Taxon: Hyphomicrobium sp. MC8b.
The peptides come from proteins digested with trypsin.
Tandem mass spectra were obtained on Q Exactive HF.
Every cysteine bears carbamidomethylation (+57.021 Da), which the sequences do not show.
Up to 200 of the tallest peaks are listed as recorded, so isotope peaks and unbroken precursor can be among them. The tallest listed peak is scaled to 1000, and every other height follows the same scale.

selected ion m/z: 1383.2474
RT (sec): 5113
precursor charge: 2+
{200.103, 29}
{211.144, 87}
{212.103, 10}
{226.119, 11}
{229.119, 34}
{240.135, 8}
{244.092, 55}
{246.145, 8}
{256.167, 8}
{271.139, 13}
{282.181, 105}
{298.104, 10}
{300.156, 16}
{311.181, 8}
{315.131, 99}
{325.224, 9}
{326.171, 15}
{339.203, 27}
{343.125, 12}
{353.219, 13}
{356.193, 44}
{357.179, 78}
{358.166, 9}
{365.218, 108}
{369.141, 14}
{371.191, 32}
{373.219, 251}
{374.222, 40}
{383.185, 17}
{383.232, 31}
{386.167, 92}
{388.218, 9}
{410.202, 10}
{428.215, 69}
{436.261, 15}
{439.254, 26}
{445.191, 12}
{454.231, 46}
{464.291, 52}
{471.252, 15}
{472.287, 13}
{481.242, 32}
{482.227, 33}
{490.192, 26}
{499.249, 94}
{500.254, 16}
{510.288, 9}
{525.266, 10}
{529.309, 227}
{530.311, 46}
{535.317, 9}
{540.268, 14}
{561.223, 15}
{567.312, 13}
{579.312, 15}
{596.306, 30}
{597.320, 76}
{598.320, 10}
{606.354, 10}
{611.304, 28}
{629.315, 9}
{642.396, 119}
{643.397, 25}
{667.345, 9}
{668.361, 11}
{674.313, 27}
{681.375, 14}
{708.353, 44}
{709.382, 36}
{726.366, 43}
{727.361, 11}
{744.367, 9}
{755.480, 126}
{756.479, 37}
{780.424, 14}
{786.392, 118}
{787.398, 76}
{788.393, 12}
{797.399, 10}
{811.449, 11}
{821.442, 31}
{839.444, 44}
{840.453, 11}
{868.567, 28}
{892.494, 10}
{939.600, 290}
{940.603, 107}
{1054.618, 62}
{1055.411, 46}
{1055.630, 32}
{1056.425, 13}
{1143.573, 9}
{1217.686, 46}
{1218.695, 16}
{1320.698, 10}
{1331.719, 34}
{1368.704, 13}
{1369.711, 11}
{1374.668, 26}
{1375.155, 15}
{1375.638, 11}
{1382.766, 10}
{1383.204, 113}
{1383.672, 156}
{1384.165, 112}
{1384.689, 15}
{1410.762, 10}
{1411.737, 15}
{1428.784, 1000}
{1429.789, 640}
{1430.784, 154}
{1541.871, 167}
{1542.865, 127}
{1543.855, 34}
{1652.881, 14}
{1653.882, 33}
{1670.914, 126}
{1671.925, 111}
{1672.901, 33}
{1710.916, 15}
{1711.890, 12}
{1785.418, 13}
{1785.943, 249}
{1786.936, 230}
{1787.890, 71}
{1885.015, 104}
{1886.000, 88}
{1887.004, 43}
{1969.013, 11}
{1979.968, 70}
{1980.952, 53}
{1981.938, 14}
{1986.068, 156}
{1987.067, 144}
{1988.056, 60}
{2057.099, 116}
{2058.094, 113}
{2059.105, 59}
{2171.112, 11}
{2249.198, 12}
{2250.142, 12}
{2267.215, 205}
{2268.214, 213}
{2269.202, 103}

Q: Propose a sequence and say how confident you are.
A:
* LDQAAPIATVDELPNYDAIIIGVPTR (highly likely)

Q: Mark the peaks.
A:
373.219  y3 +PTR
472.287  y4 +V
529.309  y5 +G
642.396  y6 +I
755.480  y7 +I
868.567  y8 +I
939.600  y9 +A
1054.618  y10 +D
1217.686  y11 +Y
1331.719  y12 +N
1428.784  y13 +P
1541.871  y14 +L
1670.914  y15 +E
1785.943  y16 +D
1885.015  y17 +V
1986.068  y18 +T
2057.099  y19 +A
2267.215  y21 +PI
229.119  b2 +LD
357.179  b3 +Q
428.215  b4 +A
499.249  b5 +A
596.306  b6 +P
709.382  b7 +I
780.424  b8 +A
356.193  y3-NH3
1410.762  y13-H2O
1652.881  y15-H2O
1653.882  y15-NH3
1969.013  y18-NH3
2249.198  y21-H2O
410.202  b4-H2O
481.242  b5-H2O
482.227  b5-NH3
200.103  internal QA
211.144  internal PI
212.103  internal PN
240.135  internal AAP
244.092  internal DQ
271.139  internal QAA
282.181  internal API
300.156  internal DAI
315.131  internal DQA
353.219  internal AAPI
383.232  internal PIAT
386.167  internal DQAA
445.191  internal TVDE
454.231  internal ELPN
490.192  internal PNYD
674.313  internal PNYDAI
374.222  y3 isotope
500.254  b5 isotope
530.311  y5 isotope
643.397  y6 isotope
756.479  y7 isotope
940.603  y9 isotope
1055.630  y10 isotope
1218.695  y11 isotope
1429.789  y13 isotope
1430.784  y13 2nd isotope
1542.865  y14 isotope
1671.925  y15 isotope
1786.936  y16 isotope
1987.067  y18 isotope
1988.056  y18 2nd isotope
2058.094  y19 isotope
2059.105  y19 2nd isotope
2268.214  y21 isotope
2269.202  y21 2nd isotope

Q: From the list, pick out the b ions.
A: b2, b3, b4, b5, b6, b7 and b8.